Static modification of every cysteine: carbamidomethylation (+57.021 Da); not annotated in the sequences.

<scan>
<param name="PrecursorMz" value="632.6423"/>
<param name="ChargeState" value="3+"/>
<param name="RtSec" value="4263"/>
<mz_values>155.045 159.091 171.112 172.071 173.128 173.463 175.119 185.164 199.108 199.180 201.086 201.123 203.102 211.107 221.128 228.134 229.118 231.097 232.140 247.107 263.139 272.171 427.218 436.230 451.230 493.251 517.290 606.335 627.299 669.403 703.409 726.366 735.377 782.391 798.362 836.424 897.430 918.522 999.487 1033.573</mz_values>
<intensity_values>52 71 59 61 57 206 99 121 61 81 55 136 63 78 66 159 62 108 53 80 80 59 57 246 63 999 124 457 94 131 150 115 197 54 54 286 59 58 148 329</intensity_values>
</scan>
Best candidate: GNPTVEAEVYTELGGFGR (99%)
Mods: none
Molecular formula: C83H126N22O29
Calculated monoisotopic mass: 1894.9061 Da
Bonds covered: 10 of 17
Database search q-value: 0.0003
Neutral mass: 1894.905 Da
Fragment assignments: 155.05 -> b2-NH3 | 171.11 -> LG internal | 172.07 -> b2 | 173.13 -> TV-CO internal | 175.12 -> y1 | 199.11 -> PT internal | 201.09 -> EA internal | 201.12 -> TV internal | 203.10 -> TE-CO internal | 211.11 -> VE-H2O internal | 228.13 -> LGG internal | 229.12 -> VE internal | 231.10 -> TE internal | 232.14 -> y2 | 263.14 -> VY internal | 427.22 -> PTVE internal | 436.23 -> y4 | 451.23 -> b5-H2O | 493.25 -> y5 | 606.34 -> y6 | 627.30 -> PTVEAE internal | 735.38 -> y7 | 798.36 -> b8 | 836.42 -> y8 | 897.43 -> b9 | 999.49 -> y9

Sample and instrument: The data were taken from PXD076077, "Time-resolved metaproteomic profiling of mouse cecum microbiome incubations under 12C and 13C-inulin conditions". The proteins underwent trypsin digestion. For these measurements the instrument was Orbitrap Fusion and fragmentation was done by HCD.